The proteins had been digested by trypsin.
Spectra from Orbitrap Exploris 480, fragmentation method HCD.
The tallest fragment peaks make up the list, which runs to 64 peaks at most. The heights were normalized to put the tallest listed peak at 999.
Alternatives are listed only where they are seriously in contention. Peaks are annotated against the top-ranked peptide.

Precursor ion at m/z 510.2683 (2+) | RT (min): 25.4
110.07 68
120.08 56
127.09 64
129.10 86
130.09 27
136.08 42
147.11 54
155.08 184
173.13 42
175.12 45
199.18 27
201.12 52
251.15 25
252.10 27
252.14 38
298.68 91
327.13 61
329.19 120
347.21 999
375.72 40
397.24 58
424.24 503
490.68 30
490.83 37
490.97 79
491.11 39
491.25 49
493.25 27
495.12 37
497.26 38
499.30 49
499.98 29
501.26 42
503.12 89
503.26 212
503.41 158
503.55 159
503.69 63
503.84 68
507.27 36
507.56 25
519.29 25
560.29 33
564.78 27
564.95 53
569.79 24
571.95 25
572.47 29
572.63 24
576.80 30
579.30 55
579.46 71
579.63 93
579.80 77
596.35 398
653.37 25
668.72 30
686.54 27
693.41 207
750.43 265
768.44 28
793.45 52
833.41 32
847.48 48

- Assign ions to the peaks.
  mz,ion
175.12,y_1 +R
329.19,y_3 +PG
499.30,y_5 +GI
596.35,y_6 +P
298.68,y_6(2+)
693.41,y_7 +P
347.21,y_7(2+)
750.43,y_8 +G
375.72,y_8(2+)
847.48,y_9 +P
424.24,y_9(2+)
327.13,b_4
252.10,b_3-H2O
501.26,parent-H2O(2+)
127.09,int(PG-CO)
155.08,int(PG)
252.14,int(PGP)
519.29,int(PGPPGI)

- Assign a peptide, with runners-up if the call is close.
  GDPGPPGIPGR
Certainty: 99%

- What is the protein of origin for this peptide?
  Collagen alpha-1(III) chain (Col3a1, P08121), residues 110 to 120.

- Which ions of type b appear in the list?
  b4.

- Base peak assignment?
  The peak at m/z 347.21 is assigned to y_7(2+), which represents the last 7 residues (PPGIPGR), charge 2+.